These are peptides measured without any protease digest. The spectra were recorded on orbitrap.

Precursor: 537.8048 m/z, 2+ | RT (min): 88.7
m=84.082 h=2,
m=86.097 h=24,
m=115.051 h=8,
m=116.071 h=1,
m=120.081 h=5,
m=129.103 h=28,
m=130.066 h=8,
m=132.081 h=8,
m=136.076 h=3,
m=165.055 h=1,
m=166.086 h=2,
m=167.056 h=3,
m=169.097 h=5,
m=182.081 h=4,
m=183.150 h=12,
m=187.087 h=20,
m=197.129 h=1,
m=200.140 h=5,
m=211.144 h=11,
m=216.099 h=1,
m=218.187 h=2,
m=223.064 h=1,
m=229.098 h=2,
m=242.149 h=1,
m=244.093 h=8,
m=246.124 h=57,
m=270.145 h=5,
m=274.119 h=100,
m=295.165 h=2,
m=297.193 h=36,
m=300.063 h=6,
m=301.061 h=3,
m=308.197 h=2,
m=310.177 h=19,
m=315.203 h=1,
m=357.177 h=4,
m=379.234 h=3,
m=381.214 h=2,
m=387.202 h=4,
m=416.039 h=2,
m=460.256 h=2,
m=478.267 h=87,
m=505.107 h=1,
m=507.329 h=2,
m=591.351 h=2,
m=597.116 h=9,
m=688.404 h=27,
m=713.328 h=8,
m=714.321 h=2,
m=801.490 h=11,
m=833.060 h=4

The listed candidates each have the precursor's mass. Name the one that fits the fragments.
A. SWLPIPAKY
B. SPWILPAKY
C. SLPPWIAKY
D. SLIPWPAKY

A, sequence SWLPIPAKY. How many b and y ions match? 9 for A, 5 for B, 3 for C and 4 for D.

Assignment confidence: confident
Assigned peaks: b2 = 274.119 | y4 = 478.267 | a2 = 246.124 | PAK internal = 297.193 | y6 = 688.404 | imm(L/I) = 86.097 | y2 = 310.177 | LP-CO internal = 183.150 | LP internal = 211.144 | y7 = 801.490 | PA internal = 169.097 | AK internal = 200.140 | y1 = 182.081 | b3 = 387.202 | PIPA internal = 379.234 | imm(Y) = 136.076 | PIPAK internal = 507.329 | y5 = 591.351 | y3 = 381.214 | y4-H2O = 460.256 | imm(K-NH3) = 84.082 | PIP internal = 308.197